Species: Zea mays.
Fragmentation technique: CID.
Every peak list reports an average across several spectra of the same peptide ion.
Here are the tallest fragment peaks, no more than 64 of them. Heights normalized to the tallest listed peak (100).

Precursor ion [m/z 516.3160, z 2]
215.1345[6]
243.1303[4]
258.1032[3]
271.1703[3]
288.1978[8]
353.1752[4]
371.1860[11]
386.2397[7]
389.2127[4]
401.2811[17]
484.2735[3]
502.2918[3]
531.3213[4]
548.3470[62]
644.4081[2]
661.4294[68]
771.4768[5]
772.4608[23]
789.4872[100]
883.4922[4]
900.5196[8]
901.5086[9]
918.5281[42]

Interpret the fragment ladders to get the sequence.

Neutral precursor mass: 1030.617 Da, from m/z 516.3160 at charge 2+.

Series: y; read from: C-terminus; start: water plus a proton (19.018):
y2 288.1978: +269.1800 = possibly L/I + R
y3 401.2811: +113.0833 = L/I
y4 548.3470: +147.0659 = F
y5 661.4294: +113.0824 = L/I
y6 789.4872: +128.0578 = Q
y7 918.5281: +129.0409 = E
What remains between the final y ion and the whole peptide (MH+)? 113.10 = L/I

b ladder as read from the N-terminus, with a proton (1.007) as the base:
b2 243.1303: +242.1230 = possibly E + L/I, or K + N
b3 371.1860: +128.0557 = Q
b4 484.2735: +113.0875 = L/I

Partial sequence: LEQLFL<gap 269.1800>. Read L as L or I.

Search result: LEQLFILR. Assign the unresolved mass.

LR accounts for the 269.1800 gap (calc. 269.185).
The peptide's calculated mass is 1030.618 Da.

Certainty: 99%
Explained peaks:
y6	789.4872
y5	661.4294
y4	548.3470
y7	918.5281
y6-NH3	772.4608
y3	401.2811
b3	371.1860
y7-NH3	901.5086
y7-H2O	900.5196
y2	288.1978
a2	215.1345
b2	243.1303
y4-NH3	531.3213
QLF internal	389.2127
b3-H2O	353.1752
EQ internal	258.1032
b4	484.2735
y2-NH3	271.1703
QLFI internal	502.2918
y5-NH3	644.4081